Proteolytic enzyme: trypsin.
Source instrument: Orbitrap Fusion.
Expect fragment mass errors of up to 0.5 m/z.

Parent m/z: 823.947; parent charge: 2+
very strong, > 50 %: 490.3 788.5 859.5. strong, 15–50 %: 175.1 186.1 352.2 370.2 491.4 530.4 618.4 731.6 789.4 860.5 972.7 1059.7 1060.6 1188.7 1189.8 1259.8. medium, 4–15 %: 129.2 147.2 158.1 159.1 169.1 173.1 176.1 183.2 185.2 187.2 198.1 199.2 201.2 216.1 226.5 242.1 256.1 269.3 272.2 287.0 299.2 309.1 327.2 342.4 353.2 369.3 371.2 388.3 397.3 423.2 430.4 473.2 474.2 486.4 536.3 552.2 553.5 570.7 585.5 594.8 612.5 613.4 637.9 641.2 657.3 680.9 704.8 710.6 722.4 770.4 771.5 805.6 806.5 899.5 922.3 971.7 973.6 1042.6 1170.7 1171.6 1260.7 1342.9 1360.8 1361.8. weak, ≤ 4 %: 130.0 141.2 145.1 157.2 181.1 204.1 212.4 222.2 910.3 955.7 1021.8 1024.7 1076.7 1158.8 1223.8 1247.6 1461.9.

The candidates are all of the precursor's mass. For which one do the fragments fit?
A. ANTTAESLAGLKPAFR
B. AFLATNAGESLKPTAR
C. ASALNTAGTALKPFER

Answer: A, ANTTAESLAGLKPAFR. Matching b and y ions: 20 for A, 3 for B and 6 for C.

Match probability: 99%
Peak labels: 157.2 -> y1-H2O; 169.1 -> b2-NH3; 175.1 -> y1; 186.1 -> b2; 269.3 -> b3-H2O; 370.2 -> b4-H2O; 388.3 -> b4; 430.4 -> y8^2+; 473.2 -> y4-NH3; 490.3 -> y4; 491.4 -> y4 isotope; 530.4 -> y10^2+; 594.8 -> y11^2+; 618.4 -> y5; 657.3 -> b7-H2O; 680.9 -> y13^2+; 731.6 -> y6 or y14^2+; 771.5 -> y7-NH3; 788.5 -> y7; 789.4 -> y7 isotope; 859.5 -> y8; 860.5 -> y8 isotope; 899.5 -> b10-NH3; 972.7 -> y9; 973.6 -> y9 isotope; 1042.6 -> y10-NH3; 1059.7 -> y10; 1060.6 -> y10 isotope; 1170.7 -> y11-H2O; 1188.7 -> y11; 1189.8 -> y11 isotope; 1259.8 -> y12; 1260.7 -> y12 isotope; 1360.8 -> y13; 1461.9 -> y14